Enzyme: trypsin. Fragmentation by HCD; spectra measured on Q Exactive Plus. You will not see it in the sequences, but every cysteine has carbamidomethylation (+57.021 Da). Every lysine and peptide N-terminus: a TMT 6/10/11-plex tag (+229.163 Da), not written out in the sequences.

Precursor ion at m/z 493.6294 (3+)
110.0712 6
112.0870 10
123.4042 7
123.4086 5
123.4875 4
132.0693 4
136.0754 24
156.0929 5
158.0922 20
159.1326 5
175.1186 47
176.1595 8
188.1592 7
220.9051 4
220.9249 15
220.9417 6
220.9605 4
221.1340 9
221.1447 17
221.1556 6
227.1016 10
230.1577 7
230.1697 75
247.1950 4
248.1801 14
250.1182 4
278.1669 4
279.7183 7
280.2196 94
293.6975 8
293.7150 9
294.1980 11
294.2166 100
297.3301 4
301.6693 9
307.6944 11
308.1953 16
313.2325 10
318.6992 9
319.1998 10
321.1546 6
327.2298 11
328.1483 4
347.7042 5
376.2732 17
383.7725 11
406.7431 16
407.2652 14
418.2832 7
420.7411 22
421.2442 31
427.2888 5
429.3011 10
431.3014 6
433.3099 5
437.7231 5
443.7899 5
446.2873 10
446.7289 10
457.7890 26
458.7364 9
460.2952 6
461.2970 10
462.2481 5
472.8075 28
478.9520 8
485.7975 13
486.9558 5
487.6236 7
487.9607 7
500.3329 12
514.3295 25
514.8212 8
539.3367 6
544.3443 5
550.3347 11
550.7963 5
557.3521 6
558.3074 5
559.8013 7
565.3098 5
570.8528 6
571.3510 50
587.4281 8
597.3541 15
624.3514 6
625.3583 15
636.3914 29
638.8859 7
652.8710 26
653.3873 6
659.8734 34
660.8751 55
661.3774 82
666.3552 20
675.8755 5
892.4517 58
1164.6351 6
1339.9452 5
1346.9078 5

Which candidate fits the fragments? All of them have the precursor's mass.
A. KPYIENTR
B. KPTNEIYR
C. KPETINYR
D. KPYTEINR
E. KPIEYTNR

C, that is, KPETINYR. In terms of matched b and y ions, the counts are 5 for A, 6 for B, 11 for C, 5 for D and 5 for E.

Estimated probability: 99%
Fragment matches: [(112.09, "imm(R-17)"), (136.08, "imm(Y)"), (158.09, "y1-17"), (175.12, "y1"), (230.17, "tag ion"), (294.22, "b1(2+)"), (321.15, "y2-17"), (328.15, "PET internal"), (407.27, "b3(2+)"), (437.72, "y7-18(2+)"), (446.73, "y7(2+)"), (457.79, "b4(2+)"), (487.62, "precursor-18(3+)"), (487.96, "precursor-18(3+) 13C"), (514.33, "b5(2+)"), (565.31, "y4"), (571.35, "b6(2+)"), (587.43, "b1"), (666.36, "y5"), (892.45, "y7")]